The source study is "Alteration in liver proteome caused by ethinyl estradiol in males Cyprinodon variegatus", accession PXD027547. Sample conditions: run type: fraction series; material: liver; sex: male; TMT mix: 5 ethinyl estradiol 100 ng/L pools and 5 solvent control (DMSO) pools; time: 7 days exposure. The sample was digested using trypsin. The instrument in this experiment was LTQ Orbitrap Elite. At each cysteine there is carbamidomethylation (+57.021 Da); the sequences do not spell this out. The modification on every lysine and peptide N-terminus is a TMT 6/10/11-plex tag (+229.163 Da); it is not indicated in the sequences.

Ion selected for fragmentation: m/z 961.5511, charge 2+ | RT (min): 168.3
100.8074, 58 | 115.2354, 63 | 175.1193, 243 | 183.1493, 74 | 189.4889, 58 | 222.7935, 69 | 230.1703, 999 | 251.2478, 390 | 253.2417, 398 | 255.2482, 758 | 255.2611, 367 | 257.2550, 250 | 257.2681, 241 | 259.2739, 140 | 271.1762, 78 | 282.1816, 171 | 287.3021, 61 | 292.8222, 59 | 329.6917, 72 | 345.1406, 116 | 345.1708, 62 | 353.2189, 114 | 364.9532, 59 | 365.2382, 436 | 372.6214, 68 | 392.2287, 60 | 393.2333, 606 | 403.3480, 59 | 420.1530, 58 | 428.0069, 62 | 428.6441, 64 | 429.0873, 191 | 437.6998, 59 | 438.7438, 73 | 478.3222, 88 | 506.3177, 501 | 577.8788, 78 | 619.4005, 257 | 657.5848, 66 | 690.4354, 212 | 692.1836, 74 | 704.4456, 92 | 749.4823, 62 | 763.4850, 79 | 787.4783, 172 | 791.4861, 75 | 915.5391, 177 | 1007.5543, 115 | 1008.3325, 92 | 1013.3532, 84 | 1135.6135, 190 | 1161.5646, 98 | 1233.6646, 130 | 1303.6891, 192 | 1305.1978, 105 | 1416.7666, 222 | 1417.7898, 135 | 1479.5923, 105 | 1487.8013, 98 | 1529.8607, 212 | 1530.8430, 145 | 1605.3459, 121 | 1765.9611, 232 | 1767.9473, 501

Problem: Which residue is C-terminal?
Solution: Arginine (R).

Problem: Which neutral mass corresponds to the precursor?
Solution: Taking the proton mass 1.00728 off the m/z and then multiplying by 2 gives 1921.088 Da.

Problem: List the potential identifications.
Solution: YLIATSEQPIAAFLR
Confidence: high

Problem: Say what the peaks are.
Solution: y1 = 175.1193, y7 = 787.4783, y8 = 915.5391, y12 = 1303.6891, y14 = 1529.8607, b1 = 393.2333, b2 = 506.3177, b3 = 619.4005, b4 = 690.4354, b5 = 791.4861, b7 = 1007.5543, b8 = 1135.6135, b11 = 1416.7666, b12 = 1487.8013, y2-NH3 = 271.1762, a1 = 365.2382, a2 = 478.3222, a5 = 763.4850, int. PIA = 282.1816, int. SEQ = 345.1406, int. PIAA = 353.2189, tag ion = 230.1703